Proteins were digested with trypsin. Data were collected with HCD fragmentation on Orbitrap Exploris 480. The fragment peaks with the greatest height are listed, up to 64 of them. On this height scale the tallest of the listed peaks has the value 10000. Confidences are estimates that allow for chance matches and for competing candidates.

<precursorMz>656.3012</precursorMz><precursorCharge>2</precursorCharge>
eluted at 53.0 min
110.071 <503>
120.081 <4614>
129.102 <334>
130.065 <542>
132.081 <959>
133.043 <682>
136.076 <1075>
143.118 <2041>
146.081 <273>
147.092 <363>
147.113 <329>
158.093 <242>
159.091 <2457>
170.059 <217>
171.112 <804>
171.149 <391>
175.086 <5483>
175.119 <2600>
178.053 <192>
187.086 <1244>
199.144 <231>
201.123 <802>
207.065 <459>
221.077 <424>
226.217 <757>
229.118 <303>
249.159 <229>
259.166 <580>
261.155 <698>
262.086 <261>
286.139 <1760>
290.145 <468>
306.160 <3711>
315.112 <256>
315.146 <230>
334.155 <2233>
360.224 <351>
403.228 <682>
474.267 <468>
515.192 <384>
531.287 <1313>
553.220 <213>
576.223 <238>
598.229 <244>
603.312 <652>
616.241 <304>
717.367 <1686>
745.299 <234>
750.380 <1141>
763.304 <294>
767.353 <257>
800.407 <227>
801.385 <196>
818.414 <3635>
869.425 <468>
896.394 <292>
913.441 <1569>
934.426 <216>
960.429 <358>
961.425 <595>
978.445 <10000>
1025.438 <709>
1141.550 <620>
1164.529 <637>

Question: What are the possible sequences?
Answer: FWC(cam)TWQIDR
P(correct): 99%
Lower-ranked matches: none

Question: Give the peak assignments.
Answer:
  175.119 y1
  290.145 y2
  403.228 y3
  531.287 y4
  717.367 y5
  818.414 y6
  978.445 y7
  1164.529 y8
  334.155 b2
  158.093 y1-NH3
  800.407 y6-H2O
  801.385 y6-NH3
  960.429 y7-H2O
  961.425 y7-NH3
  763.304 b5-H2O
  306.160 a2
  201.123 internal-ID-CO
  229.118 internal-ID
  262.086 internal-C(cam)T
  315.146 internal-WQ
  576.223 internal-C(cam)TWQ
  120.081 imm. F
  133.043 imm. C(cam)
  159.091 imm. W

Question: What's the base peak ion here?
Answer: The peak at m/z 978.445 belongs to y7, i.e. the last 7 residues (CTWQIDR), charge 1+.

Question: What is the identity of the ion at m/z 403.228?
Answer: The ion at m/z 403.228 is y3, corresponding to the last 3 residues (IDR), charge 1+.

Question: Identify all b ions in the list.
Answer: b2.